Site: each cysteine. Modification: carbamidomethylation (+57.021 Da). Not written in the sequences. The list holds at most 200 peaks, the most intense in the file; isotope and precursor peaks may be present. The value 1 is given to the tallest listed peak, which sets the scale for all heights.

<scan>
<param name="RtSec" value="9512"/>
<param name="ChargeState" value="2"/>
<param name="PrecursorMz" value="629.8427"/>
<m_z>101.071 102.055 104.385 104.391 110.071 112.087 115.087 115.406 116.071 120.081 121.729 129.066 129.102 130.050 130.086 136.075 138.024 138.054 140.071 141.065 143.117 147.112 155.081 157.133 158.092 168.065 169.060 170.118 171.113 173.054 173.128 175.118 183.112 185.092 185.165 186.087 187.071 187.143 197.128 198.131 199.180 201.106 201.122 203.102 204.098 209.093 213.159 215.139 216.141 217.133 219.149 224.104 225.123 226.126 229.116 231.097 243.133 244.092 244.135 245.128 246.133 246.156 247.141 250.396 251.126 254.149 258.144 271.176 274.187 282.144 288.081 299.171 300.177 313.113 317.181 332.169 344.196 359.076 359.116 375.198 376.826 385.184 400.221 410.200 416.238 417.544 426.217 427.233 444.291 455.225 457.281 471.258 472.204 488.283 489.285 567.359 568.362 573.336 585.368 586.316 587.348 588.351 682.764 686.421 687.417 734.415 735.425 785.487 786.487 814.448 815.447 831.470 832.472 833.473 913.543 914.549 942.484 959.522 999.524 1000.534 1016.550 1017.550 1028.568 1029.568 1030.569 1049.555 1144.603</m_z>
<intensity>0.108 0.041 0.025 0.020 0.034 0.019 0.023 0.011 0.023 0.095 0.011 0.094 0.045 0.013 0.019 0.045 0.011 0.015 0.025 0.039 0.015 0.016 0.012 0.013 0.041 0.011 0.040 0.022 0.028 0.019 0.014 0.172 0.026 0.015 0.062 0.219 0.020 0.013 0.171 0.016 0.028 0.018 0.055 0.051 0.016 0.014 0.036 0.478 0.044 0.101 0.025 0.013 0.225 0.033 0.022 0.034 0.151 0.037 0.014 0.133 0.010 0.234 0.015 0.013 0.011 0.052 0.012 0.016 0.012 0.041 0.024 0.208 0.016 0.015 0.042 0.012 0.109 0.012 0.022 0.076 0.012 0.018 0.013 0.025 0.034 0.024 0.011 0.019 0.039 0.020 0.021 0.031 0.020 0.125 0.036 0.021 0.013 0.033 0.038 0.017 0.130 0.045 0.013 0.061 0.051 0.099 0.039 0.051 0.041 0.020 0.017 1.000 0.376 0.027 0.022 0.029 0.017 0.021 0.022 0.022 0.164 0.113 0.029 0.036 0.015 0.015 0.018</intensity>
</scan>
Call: ELGQPFVIEAR [firm, 99%]
Elemental formula: C57H91N15O17
Theoretical neutral mass: 1257.6717 Da
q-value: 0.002
From protein: Tripartite tricarboxylate transporter family receptor (L490_1384, A0ABR4R8L5)
Protein positions: 58-68
Residues the ladder does not order: E1-L2
Marked peaks:
y1 175.118
y2 246.156
y3 375.198
y4 488.283
y5 587.348
y6 734.415
y7 831.470
y7++ 416.238
y8 959.522
y9 1016.550
b2 243.133
y1-NH3 158.092
y4-NH3 471.258
y7-NH3 814.448
y9-NH3 999.524
b2-H2O 225.123
b3-H2O 282.144
b4-H2O 410.200
a1 102.055
a2 215.139
int LG-CO 143.117
int LG 171.113
int VI-CO 185.165
int GQ 186.087
int VI 213.159
int PF-CO 217.133
int FV-CO 219.149
int PF 245.128
int FV 247.141
int LGQ 299.171
int PFV 344.196
int PFVI 457.281
immonium Q 101.071
immonium R-NH3 112.087
immonium F 120.081
a2 M+1 216.141
b2-H2O M+1 226.126
b2 M+1 244.135
int PF M+1 246.133
int LGQ M+1 300.177
y4 M+1 489.285
y5 M+1 588.351
y7-NH3 M+1 815.447
y7 M+1 832.472
y7 M+2 833.473
y9-NH3 M+1 1000.534
y9 M+1 1017.550

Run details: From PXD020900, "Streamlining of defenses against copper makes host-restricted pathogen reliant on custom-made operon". Sample origin: Bordetella bronchiseptica. Experimental condition: material: cells; medium: Stainer-Scholte medium. The enzyme used for digestion was trypsin. Note that the instrument was Q Exactive.